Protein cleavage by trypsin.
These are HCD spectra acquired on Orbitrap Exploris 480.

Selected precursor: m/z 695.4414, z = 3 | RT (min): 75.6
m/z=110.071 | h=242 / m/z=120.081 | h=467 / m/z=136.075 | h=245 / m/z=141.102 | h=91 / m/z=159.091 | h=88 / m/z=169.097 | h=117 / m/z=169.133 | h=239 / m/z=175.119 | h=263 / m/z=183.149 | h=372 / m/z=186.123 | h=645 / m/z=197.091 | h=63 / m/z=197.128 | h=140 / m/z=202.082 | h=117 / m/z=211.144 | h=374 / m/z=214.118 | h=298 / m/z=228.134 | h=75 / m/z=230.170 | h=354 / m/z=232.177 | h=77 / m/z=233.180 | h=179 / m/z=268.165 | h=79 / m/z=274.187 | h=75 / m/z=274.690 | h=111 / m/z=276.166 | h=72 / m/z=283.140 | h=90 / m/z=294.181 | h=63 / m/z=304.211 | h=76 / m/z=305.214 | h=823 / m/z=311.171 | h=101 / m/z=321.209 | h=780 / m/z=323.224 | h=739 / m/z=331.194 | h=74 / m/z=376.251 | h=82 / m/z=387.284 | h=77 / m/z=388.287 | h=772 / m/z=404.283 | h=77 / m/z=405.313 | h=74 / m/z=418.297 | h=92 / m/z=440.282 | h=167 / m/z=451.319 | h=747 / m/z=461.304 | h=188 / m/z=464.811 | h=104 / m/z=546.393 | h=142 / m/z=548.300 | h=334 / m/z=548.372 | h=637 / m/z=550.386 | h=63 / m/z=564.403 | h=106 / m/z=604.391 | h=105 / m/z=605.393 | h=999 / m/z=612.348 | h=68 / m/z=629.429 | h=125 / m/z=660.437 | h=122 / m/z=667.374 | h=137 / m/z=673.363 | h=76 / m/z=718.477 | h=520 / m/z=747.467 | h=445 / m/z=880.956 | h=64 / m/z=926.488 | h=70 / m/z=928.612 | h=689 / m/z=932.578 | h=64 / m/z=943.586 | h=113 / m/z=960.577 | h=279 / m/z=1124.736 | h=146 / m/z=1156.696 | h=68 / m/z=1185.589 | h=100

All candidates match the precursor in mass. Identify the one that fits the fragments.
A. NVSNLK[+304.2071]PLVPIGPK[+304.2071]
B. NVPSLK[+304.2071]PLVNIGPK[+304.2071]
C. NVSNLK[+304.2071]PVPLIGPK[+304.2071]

Select C (NVSNLK[+304.2071]PVPLIGPK[+304.2071]). Counting the matched b and y ions gives 8 for A, 8 for B and 11 for C.

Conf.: 0.99
Fragment annotation:
ion	m/z
y1	451.319
y2	548.372
y2++	274.690
y3	605.393
y4	718.477
y6	928.612
y6++	464.811
y8	1124.736
b2	214.118
b6	960.577
b8	1156.696
b2-NH3	197.091
b3-H2O	283.140
a2	186.123
a6	932.578
int(IGP)	268.165
int(PVP)	294.181
int(K[+304.2071]PV)	629.429
int(NLK[+304.2071])	660.437
int(SNLK[+304.2071])	747.467
cleaved tag	305.214